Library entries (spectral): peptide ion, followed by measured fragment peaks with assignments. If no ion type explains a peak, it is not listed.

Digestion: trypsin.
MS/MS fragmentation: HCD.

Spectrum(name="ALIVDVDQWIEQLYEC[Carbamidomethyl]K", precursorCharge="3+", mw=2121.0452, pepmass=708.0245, mz=np.array([147.113,157.134,159.092,185.129,185.165,187.108,213.160,215.103,215.140,240.098,243.133,244.093,258.108,293.113,298.213,307.144,314.170,328.187,330.132,343.162,353.182,371.193,397.282,418.175,427.256,430.171,436.188,453.142,458.189,512.309,599.250,712.334,823.370,840.396,854.464,951.424,969.436,1040.540,1082.522,1268.603]), intensity=np.array([14,70,90,55,13,18,10,21,9,21,9,24,15,11,35,100,8,26,8,12,11,15,10,33,10,10,37,12,16,20,74,52,25,20,9,8,67,15,35,17]), ann=["y1","a2","imm W","b2","internal IV-CO","internal VD-CO","internal IV","internal VD","internal IE-CO","internal EQ-H2O","internal IE","internal DQ","internal EQ","internal YE","b3","y2","internal VDV","internal IVD","internal DVD","internal VDQ","internal IEQ-H2O","internal IEQ","b4","y3-H2O","internal IVDV","internal DQW","y3","internal YEC[Carbamidomethyl]","internal DVDQ","b5","y4","y5","y6-NH3","y6","b8","y7-H2O","y7","b9","y8","y9"])
Match probability: 0.99

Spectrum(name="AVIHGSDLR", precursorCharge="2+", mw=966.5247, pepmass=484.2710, mz=np.array([72.082,86.097,88.040,110.072,112.087,143.118,158.092,171.113,175.119,195.088,223.155,251.151,288.203,342.675,397.146,399.218,490.262,547.283,667.319,680.330,684.344,797.420]), intensity=np.array([23,100,5,53,3,25,14,21,48,7,5,11,79,36,20,10,4,39,4,5,29,4]), ann=["imm V","imm L/I","imm D","imm H","imm R-NH3","a2","y1-NH3","b2","y1","internal HG","internal IH-CO","internal IH","y2","y6^2","internal HGSD","y7^2","y4","y5","y6-NH3","b7","y6","y7"])
Match probability: 0.99

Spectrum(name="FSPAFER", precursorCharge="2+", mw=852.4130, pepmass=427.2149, mz=np.array([60.045,70.066,112.087,120.081,141.102,157.097,158.092,167.082,169.097,175.119,185.092,191.119,207.113,219.114,235.108,249.123,256.130,277.119,287.136,304.161,310.164,316.166,353.680,434.205,445.207,451.230,505.243,522.268,601.309,602.297,619.321,706.352]), intensity=np.array([2,94,3,100,23,5,2,2,20,22,2,2,55,1,14,1,1,2,3,4,71,3,1,3,2,32,1,54,1,4,63,7]), ann=["imm S","imm P","imm R-NH3","imm F","internal PA-CO","internal SP-CO","y1-NH3","internal SP-H2O","internal PA","y1","internal SP","internal AF-CO","a2","internal AF","b2","internal FE-CO","internal SPA","internal FE","y2-NH3","y2","y5^2","internal PAF","y6^2","y3-NH3","internal PAFE","y3","y4-NH3","y4","y5-H2O","y5-NH3","y5","y6"])
Match probability: 0.99